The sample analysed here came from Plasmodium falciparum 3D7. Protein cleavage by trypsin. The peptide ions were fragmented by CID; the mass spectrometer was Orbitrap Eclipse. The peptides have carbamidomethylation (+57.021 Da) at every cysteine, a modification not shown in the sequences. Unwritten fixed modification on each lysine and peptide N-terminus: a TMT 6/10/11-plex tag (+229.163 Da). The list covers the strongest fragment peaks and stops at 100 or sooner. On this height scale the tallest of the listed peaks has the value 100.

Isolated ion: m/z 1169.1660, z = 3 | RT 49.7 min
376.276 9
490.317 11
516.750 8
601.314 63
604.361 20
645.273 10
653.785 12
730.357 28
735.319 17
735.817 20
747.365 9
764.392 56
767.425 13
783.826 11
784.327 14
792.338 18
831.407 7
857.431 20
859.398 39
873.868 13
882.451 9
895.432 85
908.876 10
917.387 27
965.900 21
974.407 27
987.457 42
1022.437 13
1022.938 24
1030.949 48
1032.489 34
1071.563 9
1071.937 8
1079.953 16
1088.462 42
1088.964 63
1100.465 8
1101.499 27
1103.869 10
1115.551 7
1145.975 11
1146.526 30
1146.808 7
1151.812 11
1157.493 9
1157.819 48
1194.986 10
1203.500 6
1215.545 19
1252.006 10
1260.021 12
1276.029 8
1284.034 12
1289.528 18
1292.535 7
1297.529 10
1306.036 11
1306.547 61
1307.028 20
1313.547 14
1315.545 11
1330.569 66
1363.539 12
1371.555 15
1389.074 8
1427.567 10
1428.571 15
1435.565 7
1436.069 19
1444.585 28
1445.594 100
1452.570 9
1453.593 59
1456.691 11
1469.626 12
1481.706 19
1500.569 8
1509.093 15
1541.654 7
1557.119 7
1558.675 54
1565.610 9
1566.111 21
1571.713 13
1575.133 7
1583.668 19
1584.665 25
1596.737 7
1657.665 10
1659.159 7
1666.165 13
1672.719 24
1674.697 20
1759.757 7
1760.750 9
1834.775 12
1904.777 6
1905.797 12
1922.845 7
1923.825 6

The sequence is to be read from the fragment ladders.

Charge 3+ and m/z 1169.1660 put the neutral mass of the precursor at 3504.476 Da.

The y series goes from the C-terminus, and its starting value is water plus a proton (19.018):
y1 376.276: +357.258 = K(+229.16)
y2 490.317: +114.041 = N
y3 604.361: +114.044 = N
y4 764.392: +160.031 = C(+57.02)
y5 895.432: +131.040 = M
y6 1032.489: +137.057 = H
y7 1146.526: +114.037 = N
y9 1469.626: +323.100 = perhaps C(+57.02) + Y (order unknown)
y10 1583.668: +114.042 = N
The gap from the last y ion to the whole peptide (MH+) is 1921.82, which corresponds to an unassigned stretch

b ladder as read from the N-terminus, with a proton (1.007) as the base:
b(n) 601.314: +600.307 = an unassigned stretch
b(n) 730.357: +129.043 = E
b(n) 859.398: +129.041 = E
b(n) 987.457: +128.059 = Q
b(n) 1101.499: +114.042 = N
b(n) 1215.545: +114.046 = N
b(n) 1330.569: +115.024 = D
b(n) 1445.594: +115.025 = D
b(n) 1558.675: +113.081 = L/I
b(n) 1672.719: +114.044 = N
b(n) 1759.757: +87.038 = S

Given the precursor mass, the b ion at 1759.757 and the y ion at 1583.668 break bonds that are 163.07 apart: Y

Result: (600.307 Da)EEQNNDDLNSYN(323.100 Da)NHMCNNK, incomplete where a mass is shown. I and L are not distinguished.

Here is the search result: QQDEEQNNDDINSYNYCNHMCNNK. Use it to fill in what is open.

Gap 600.307 -> (tmt)-QQD (600.307)
Gap 323.100 -> YC(cam) (323.094)
Calculated mass 3504.477 Da; observed 3504.476 Da.

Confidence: confident, 99%
Labelled peaks: b_10 = 1445.59 | y_5 = 895.43 | b_9 = 1330.57 | y_15++ M+1 = 1088.96 | b_3 = 601.31 | y_4 = 764.39 | b_11 = 1558.68 | y_14++ = 1030.95 | y_15++ = 1088.46 | b_6 = 987.46 | b_5 = 859.40 | y_6 = 1032.49 | y_7 = 1146.53 | y_21-NH3++ = 1444.59 | b_4 = 730.36 | y_13++ = 974.41 | b_7 = 1101.50 | y_12++ = 917.39 | y_10 M+1 = 1584.67 | y_14-NH3++ M+1 = 1022.94 | b_12 = 1672.72 | y_13-NH3++ = 965.90 | y_23-NH3++ = 1566.11 | y_3 = 604.36 | y_9++ M+1 = 735.82 | y_10 = 1583.67 | b_8 = 1215.55 | y_8-NH3 = 1289.53 | y_10++ = 792.34 | y_9++ = 735.32 | y_15-NH3++ = 1079.95 | b_20++ = 1371.56 | b_10-NH3 = 1428.57 | b_9-NH3 = 1313.55 | y_10-NH3++ M+1 = 784.33 | y_14-NH3++ = 1022.44 | y_11++ = 873.87 | y_9 = 1469.63 | y_18++ = 1260.02 | b_14-NH3 = 1905.80 | y_8++ = 653.79 | y_19-NH3++ = 1315.55 | b_19++ = 1306.04 | y_10-NH3++ = 783.83 | y_2 = 490.32 | y_16++ = 1145.98 | b_19-NH3++ = 1297.53 | y_12-NH3++ = 908.88 | y_8-NH3++ = 645.27 | b_13 M+1 = 1760.75 | b_23++ = 1565.61 | y_4-NH3 = 747.37 | y_1 = 376.28 | y_6++ = 516.75 | a_5 = 831.41 | b_11-NH3 = 1541.65 | b_13 = 1759.76